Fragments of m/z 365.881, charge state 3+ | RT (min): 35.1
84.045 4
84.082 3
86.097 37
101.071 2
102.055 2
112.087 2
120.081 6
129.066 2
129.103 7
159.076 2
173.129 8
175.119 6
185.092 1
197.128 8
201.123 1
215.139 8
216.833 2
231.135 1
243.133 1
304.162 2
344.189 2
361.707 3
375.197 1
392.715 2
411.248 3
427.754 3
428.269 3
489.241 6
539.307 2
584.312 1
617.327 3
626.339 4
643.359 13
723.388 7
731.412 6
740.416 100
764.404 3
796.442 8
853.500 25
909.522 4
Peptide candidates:
  EILPSQPRR: firm, 99%
Modified residues: none; Backbone bonds with an ion: 5 of 8; Species: Homo sapiens
Peak annotations:
84.045 4 Imm-E-H2O
84.082 3 ?
86.097 37 Imm-L/I
101.071 2 Imm-Q
102.055 2 a1+
112.087 2 Imm-R-NH3
120.081 6 ?
129.066 2 ?
129.103 7 ?
159.076 2 ?
173.129 8 ?
175.119 6 y1+
185.092 1 internal PS
197.128 8 ?
201.123 1 ?
215.139 8 a2+
216.833 2 ?
231.135 1 ?
243.133 1 b2+
304.162 2 ?
344.189 2 ?
361.707 3 y6-H2O++
375.197 1 ?
392.715 2 ?
411.248 3 y3-NH3+
427.754 3 ?
428.269 3 y3+
489.241 6 ?
539.307 2 y4-NH3+
584.312 1 ?
617.327 3 ?
626.339 4 y5-NH3+
643.359 13 y5+
723.388 7 y6-NH3+
731.412 6 ?
740.416 100 y6+
764.404 3 ?
796.442 8 ?
853.500 25 y7+
909.522 4 ?

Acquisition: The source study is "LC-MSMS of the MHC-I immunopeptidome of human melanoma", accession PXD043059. Sample origin: Homo sapiens. Sample conditions: extract: MHC class I immunoprecipitated peptides. No protease was used to prepare these peptides. Data were collected on orbitrap.